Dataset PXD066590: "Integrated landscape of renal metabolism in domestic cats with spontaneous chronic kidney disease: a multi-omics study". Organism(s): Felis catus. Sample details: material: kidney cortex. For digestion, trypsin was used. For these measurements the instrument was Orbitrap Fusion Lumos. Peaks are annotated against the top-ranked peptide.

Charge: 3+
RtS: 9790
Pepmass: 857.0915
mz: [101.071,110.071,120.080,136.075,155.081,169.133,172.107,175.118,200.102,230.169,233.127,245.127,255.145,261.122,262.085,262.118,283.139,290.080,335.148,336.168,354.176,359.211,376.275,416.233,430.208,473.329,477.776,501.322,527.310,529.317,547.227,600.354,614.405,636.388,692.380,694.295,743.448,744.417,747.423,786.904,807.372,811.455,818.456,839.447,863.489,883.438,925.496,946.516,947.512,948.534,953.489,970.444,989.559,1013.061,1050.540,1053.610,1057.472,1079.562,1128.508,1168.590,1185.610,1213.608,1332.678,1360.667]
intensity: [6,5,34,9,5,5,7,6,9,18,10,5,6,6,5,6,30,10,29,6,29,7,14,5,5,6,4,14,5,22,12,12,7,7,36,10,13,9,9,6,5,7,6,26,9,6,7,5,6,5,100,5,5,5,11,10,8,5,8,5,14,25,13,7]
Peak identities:
- 120.080: imm. F
- 136.075: imm. Y
- 175.118: y1
- 230.169: cleaved tag
- 335.148: y2
- 473.329: a3
- 501.322: b3
- 547.227: y4
- 614.405: b4
- 694.295: y5
- 743.448: b5
- 807.372: y6
- 970.444: y7
- 1053.610: b8
- 1057.472: y8
- 1128.508: y9
Peptide: (+229.16)-TLGIENPVC(+57.02)EVASYLFPDC(+57.02)R (99%)
Formula: C110[13C]4H178N27[15N]O35S2
Cleavages seen: 12 of 19
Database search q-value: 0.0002
Organism: Felis catus
Observed mass: 2568.253 Da